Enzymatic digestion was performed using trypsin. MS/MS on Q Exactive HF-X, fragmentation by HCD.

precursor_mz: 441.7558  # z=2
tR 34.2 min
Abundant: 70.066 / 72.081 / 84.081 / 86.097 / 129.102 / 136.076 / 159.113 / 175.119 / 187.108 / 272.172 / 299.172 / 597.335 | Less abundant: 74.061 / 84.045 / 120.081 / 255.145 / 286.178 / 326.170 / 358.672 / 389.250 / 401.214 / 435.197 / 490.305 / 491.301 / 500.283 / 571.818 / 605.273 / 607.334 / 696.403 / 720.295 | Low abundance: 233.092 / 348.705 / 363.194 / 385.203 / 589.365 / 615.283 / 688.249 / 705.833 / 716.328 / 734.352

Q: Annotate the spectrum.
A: 187.108 -> b2, 597.335 -> y5, 72.081 -> V immonium, 159.113 -> a2, 299.172 -> y5^2, 70.066 -> P immonium, 272.172 -> y2, 175.119 -> y1, 696.403 -> y6, 255.145 -> y2-NH3, 401.214 -> y3, 500.283 -> y4, 286.178 -> b3, 84.045 -> E-H2O immonium, 326.170 -> int(PVE), 348.705 -> y6^2

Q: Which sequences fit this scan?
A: SVVPVEPR
Est. probability: 99%

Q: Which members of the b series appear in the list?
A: b2 and b3.

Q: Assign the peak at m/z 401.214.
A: Ion y3 is the peak at m/z 401.214: the last 3 residues (EPR), charge 1+.